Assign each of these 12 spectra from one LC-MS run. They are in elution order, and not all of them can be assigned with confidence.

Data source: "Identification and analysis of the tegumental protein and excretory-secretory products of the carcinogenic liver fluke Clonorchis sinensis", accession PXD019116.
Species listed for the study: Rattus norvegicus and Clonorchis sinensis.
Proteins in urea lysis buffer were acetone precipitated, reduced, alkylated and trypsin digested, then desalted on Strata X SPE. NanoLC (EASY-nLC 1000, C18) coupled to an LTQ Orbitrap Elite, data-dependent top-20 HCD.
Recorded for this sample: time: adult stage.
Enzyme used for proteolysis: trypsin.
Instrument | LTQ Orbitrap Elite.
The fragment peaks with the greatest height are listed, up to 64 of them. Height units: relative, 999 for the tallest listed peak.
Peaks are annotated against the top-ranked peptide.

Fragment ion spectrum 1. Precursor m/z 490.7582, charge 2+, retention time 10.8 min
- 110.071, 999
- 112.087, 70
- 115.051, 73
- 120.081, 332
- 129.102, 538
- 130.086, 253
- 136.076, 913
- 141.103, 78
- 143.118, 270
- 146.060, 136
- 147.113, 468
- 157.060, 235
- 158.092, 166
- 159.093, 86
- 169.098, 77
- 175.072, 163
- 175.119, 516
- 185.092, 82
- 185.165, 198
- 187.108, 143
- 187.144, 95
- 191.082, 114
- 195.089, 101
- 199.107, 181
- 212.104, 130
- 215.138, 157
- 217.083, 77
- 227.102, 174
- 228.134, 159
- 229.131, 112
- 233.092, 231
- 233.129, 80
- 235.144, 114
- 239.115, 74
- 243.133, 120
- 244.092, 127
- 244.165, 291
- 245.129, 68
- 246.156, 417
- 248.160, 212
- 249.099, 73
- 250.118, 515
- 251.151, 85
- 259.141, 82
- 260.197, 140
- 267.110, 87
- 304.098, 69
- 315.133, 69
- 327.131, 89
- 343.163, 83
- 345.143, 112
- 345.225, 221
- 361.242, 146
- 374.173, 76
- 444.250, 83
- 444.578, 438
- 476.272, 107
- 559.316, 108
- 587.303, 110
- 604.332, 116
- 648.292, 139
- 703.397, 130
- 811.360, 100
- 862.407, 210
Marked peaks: y(1)-H2O = 129.102 | y(1)-NH3 = 130.086 | imm(Y) = 136.076 | y(1) = 147.113 | a(2) = 250.118 | y(2) = 260.197 | internal-QDT-H2O = 327.131 | internal-VQD = 343.163 | internal-QDT = 345.143 | y(3) = 361.242 | y(4) = 476.272 | y(5)-NH3 = 587.303 | y(5) = 604.332 | y(6) = 703.397
Matches:
1) NYVQDTLK (prob. 0.98)
Modified residues: none
Chemical formula: C43H69N11O15
Calculated monoisotopic mass: 979.4975 Da
Precursor mass error: +4.5 ppm
Share of listed intensity explained: 30%
Bond coverage: 6 of 7

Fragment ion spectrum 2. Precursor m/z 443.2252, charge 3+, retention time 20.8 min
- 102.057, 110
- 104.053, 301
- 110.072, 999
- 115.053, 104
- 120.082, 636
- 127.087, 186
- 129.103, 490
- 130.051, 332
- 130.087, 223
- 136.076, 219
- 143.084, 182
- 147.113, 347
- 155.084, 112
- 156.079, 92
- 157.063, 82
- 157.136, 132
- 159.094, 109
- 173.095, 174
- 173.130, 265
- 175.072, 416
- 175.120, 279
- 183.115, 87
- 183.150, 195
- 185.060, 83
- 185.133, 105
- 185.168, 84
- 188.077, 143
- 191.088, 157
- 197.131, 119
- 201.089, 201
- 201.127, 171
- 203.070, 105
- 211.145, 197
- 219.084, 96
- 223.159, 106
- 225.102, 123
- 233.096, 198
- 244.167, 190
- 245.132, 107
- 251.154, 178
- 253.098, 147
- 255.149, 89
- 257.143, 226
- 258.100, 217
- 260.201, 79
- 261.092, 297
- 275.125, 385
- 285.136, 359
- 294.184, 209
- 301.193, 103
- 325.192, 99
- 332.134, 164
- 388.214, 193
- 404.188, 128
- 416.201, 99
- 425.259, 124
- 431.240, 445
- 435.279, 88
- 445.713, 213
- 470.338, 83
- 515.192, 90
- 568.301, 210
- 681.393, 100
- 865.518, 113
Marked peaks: imm(E) = 102.057 | imm(M) = 104.053 | imm(H) = 110.072 | imm(F) = 120.082 | y(1)-H2O = 129.103 | y(1)-NH3 = 130.087 | y(1) = 147.113 | a(2) = 175.072 | b(2)-H2O = 185.060 | b(2) = 203.070 | y(2) = 294.184 | internal-IHH = 388.214 | y(3) = 431.240 | y(4) = 568.301 | y(5) = 681.393 | y(7) = 865.518
Matches:
1) DSMEALIHHFK (prob. 0.98)
Modified residues: none
Chemical formula: C59H90N16O17S
Calculated monoisotopic mass: 1326.6391 Da
Precursor mass error: +11.1 ppm
Share of listed intensity explained: 39%
Bond coverage: 7 of 10

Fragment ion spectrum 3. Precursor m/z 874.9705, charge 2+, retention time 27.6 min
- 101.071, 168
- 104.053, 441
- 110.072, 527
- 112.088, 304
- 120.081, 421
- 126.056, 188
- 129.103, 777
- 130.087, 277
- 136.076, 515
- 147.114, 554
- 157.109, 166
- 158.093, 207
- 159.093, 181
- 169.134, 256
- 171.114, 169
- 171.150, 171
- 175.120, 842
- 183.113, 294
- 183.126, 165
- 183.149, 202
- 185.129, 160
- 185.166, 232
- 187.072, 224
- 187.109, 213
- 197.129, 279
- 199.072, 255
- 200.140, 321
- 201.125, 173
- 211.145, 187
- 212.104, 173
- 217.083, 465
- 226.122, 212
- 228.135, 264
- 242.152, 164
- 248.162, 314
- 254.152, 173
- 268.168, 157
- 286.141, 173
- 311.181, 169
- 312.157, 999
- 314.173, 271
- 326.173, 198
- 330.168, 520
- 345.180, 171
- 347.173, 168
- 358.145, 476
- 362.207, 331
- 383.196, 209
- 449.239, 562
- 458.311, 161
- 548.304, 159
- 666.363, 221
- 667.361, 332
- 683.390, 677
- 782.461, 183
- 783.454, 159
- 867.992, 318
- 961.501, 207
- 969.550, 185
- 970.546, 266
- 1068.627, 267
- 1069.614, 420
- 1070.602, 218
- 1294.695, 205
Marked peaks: nothing assigned
Matches: no confident match

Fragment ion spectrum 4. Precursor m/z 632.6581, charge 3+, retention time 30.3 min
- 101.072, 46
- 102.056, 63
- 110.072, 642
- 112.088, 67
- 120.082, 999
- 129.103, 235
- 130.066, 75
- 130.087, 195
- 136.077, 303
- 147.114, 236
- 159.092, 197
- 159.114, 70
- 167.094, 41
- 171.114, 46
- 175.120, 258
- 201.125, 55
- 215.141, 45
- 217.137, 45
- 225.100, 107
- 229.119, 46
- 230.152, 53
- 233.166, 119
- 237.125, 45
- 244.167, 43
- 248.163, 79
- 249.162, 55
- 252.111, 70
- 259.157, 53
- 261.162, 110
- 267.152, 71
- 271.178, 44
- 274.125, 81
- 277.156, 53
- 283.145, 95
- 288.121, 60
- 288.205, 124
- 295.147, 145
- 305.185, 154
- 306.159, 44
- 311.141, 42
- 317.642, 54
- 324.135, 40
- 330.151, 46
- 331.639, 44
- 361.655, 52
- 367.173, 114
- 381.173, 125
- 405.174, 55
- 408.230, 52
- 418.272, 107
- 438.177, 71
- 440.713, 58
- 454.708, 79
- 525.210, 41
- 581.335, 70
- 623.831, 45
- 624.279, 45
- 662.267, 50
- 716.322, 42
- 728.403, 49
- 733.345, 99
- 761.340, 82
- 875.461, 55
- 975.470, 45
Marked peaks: nothing assigned
Matches: unassigned

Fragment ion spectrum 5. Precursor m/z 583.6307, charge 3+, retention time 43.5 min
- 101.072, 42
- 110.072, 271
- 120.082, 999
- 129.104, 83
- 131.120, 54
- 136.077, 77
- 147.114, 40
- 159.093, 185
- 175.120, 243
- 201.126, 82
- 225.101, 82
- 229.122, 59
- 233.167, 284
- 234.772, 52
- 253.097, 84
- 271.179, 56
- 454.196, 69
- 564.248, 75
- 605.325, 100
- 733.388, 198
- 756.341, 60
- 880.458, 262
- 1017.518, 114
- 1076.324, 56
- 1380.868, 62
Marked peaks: imm(Q) = 101.072 | imm(H) = 110.072 | imm(F) = 120.082 | imm(W) = 159.093 | y(1) = 175.120 | internal-DL-CO = 201.126 | internal-DH-CO = 225.101 | internal-DL = 229.122 | a(2) = 233.167 | internal-DH = 253.097 | y(2)-NH3 = 271.179 | y(4) = 605.325 | y(5) = 733.388 | y(6) = 880.458 | y(7) = 1017.518
Matches:
1) FLQDLDHFQMWLR (prob. 0.90)
Modified residues: none
Chemical formula: C82H117N21O20S
Calculated monoisotopic mass: 1747.8504 Da
Precursor mass error: +11.3 ppm
Share of listed intensity explained: 83%
Bond coverage: 5 of 12

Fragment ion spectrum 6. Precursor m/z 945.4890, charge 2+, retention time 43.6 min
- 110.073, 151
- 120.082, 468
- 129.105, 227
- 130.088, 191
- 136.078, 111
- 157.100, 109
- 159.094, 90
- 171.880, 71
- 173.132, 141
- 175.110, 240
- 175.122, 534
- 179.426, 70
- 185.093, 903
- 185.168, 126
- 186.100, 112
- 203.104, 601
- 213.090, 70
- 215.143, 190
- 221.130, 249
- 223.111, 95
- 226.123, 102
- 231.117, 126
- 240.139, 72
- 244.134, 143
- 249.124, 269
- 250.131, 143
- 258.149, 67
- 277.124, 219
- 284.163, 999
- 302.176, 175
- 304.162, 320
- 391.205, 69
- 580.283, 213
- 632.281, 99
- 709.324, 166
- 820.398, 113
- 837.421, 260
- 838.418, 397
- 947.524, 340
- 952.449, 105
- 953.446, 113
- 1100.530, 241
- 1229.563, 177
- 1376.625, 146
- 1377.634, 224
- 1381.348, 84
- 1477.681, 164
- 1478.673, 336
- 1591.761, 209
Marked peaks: nothing assigned
Matches: unassigned

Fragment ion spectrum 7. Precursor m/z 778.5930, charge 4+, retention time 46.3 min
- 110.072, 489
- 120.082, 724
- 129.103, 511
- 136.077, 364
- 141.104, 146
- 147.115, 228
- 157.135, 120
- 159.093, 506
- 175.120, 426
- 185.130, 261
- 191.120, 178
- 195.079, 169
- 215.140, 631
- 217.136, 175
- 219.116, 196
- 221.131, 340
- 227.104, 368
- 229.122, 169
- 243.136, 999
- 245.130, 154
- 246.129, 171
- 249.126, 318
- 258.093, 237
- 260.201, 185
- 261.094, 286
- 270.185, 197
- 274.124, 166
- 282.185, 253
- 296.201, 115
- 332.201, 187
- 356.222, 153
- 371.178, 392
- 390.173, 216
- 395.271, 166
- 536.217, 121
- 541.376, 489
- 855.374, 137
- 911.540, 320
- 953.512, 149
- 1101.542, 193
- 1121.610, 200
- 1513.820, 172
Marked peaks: nothing assigned
Matches: not identified

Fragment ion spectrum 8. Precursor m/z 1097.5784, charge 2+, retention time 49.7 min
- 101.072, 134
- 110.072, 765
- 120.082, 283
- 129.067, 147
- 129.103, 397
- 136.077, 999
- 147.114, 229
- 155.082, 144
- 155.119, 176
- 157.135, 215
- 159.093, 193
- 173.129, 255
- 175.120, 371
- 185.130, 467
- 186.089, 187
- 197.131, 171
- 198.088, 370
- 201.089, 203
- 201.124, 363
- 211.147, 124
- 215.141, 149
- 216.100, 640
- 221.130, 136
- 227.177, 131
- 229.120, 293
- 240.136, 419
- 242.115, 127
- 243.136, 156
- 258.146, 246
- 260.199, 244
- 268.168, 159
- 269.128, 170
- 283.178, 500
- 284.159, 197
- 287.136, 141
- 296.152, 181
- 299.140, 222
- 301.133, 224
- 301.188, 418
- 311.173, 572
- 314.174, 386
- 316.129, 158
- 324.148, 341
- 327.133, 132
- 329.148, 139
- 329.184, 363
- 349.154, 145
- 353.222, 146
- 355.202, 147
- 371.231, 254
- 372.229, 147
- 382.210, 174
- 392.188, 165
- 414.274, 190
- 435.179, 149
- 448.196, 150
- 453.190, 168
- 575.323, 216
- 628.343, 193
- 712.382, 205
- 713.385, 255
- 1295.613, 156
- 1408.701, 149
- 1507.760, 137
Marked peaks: a(2) = 101.072 | imm(H) = 110.072 | imm(F) = 120.082 | b(2) = 129.067 | y(1)-H2O = 129.103 | imm(Y) = 136.077 | y(1) = 147.114 | imm(W) = 159.093 | b(3)-H2O = 198.088 | b(3) = 216.100 | internal-GSI-H2O = 240.136 | internal-GSI = 258.146 | y(2) = 260.199 | a(4) = 301.188 | b(4)-H2O = 311.173 | internal-LAE = 314.174 | b(4) = 329.184 | y(3)-H2O = 371.231 | internal-HWE-H2O = 435.179 | internal-HWE = 453.190 | y(4) = 575.323 | y(5) = 712.382
Matches:
1) AGSILAELATSSAFYHWELK (prob. 0.80)

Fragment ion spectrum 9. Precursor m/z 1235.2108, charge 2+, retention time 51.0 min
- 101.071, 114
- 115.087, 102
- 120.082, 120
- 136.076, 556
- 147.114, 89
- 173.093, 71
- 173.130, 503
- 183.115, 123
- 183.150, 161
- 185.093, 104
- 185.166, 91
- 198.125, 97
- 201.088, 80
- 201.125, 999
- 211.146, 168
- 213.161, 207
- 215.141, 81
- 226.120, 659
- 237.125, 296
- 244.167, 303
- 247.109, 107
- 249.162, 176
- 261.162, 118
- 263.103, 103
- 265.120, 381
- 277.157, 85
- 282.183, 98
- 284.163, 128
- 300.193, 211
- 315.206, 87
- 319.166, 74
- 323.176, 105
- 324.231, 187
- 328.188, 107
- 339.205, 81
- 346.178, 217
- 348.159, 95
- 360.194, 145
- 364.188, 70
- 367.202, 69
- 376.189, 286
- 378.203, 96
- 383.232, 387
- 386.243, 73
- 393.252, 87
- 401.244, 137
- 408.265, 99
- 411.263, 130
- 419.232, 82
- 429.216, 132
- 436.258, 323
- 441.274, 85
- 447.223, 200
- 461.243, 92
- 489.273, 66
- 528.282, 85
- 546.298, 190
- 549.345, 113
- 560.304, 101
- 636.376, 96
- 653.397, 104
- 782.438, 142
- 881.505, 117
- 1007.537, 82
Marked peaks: imm(Q) = 101.071 | imm(Y) = 136.076 | y(1) = 147.114 | a(2) = 173.130 | b(2)-H2O = 183.115 | b(2) = 201.125 | y(2) = 244.167 | b(3)-H2O = 282.183 | b(3) = 300.193 | y(3) = 315.206 | internal-PQP = 323.176 | internal-PIL = 324.231 | internal-EVV = 328.188 | internal-QPI = 339.205 | internal-VTY-H2O = 346.178 | internal-TYI-H2O = 360.194 | internal-VTY = 364.188 | internal-TYI = 378.203 | b(4)-H2O = 383.232 | y(4) = 386.243 | b(4) = 401.244 | internal-PILS = 411.263 | internal-PQPI = 436.258 | b(5)-H2O = 546.298 | internal-PQPIL = 549.345 | internal-PQPILS = 636.376
Matches:
1) TVVTYITTPQPILSLEEVVAAPK (prob. 0.80)

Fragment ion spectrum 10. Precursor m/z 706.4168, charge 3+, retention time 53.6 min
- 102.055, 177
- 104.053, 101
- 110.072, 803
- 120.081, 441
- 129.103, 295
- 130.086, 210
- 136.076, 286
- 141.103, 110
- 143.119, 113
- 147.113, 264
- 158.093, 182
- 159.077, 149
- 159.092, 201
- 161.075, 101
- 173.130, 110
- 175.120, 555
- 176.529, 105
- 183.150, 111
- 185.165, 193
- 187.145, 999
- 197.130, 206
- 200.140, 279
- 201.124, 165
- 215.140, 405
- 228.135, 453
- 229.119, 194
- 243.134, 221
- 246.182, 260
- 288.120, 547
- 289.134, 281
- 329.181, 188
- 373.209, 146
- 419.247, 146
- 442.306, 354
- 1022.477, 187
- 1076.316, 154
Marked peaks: imm(E) = 102.055 | imm(H) = 110.072 | y(1)-H2O = 129.103 | y(1)-NH3 = 130.086 | y(1) = 147.113 | imm(W) = 159.092 | y(3)++ = 173.130 | a(2) = 187.145 | b(2)-H2O = 197.130 | internal-LN-CO = 200.140 | internal-LD-CO = 201.124 | b(2) = 215.140 | internal-LN = 228.135 | internal-LD = 229.119 | internal-EL = 243.134 | y(2) = 246.182 | b(3) = 329.181 | y(4) = 442.306
Matches:
1) TLNLVLDELDLHWIPVVK (prob. 0.90)
Modified residues: none
Chemical formula: C100H161N23O27
Calculated monoisotopic mass: 2116.1932 Da
Precursor mass error: +16.7 ppm
Share of listed intensity explained: 60%
Bond coverage: 6 of 17

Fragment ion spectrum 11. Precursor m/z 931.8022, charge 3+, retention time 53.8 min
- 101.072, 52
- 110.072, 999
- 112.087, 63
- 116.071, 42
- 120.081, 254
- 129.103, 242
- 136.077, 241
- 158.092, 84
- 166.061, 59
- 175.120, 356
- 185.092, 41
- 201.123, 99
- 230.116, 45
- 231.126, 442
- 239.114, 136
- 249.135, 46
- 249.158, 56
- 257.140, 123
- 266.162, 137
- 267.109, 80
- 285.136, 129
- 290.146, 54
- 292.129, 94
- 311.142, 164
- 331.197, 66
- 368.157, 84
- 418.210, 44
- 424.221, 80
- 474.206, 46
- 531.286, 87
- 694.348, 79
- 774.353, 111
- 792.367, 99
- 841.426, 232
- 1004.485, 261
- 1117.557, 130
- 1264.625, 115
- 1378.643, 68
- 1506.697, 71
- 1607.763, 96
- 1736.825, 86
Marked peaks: nothing assigned
Matches: no confident match

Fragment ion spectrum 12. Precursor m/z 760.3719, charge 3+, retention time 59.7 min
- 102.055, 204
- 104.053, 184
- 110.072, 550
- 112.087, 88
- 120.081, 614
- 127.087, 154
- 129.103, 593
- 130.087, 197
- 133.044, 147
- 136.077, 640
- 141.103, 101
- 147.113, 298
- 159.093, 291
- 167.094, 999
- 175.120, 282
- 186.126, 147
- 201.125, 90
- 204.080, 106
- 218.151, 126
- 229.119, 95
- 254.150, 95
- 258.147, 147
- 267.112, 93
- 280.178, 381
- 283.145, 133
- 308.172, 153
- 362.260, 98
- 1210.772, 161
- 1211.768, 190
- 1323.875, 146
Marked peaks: nothing assigned
Matches: unassigned